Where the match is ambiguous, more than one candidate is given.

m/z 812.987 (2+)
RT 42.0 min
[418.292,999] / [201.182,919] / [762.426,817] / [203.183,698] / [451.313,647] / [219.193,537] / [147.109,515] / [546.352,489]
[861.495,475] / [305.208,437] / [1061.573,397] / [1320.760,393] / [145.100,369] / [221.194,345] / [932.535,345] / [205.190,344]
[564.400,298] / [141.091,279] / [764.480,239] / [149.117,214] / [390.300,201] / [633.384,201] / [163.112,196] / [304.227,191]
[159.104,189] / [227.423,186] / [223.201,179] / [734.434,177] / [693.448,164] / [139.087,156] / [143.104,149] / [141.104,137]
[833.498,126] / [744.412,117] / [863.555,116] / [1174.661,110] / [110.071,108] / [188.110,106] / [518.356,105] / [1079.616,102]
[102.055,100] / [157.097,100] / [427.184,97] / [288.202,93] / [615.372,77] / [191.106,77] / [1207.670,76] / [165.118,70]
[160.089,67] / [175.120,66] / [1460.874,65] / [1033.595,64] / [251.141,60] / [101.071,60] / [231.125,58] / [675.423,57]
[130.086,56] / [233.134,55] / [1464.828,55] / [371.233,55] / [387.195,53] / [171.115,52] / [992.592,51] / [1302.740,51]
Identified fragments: immonium Q (101.07); immonium E (102.06); a1 (390.30); b1 (418.29); y1 (451.31); a2 (518.36); b2 (546.35); y2 (564.40); b3-H2O (615.37); b3 (633.38); y3-H2O (675.42); y3 (693.45); a4 (734.43); b4-H2O (744.41); b4 (762.43); y4 (764.48); a5 (833.50); b5 (861.50); y5 (863.56); b6 (932.54); y6 (992.59); b7 (1061.57); y7 (1079.62); b8 (1174.66); y8 (1207.67)
Sequences that fit: {"(itraq8)-LQSEVAELK(itraq8)": "very strong"}
Modified residues: an iTRAQ 8-plex tag on the N-terminus and an iTRAQ 8-plex tag on K9
Molecular formula: C58[13C]14H125N17[15N]2O22
Matched intensity: 46%
Bond coverage: 8 of 8
Taxon: Capra hircus
Precursor neutral mass: 1623.959 Da

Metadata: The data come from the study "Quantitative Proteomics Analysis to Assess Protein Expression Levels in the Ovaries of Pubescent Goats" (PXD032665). In terms of species, the sample is from Capra hircus. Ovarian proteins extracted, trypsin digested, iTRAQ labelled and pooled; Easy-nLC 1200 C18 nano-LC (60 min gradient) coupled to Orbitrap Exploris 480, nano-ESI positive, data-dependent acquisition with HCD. Sample conditions: strain: Anhui white goat; material: ovary; itraq mix: prepubertal and pubertal ovaries. The digesting enzyme was trypsin.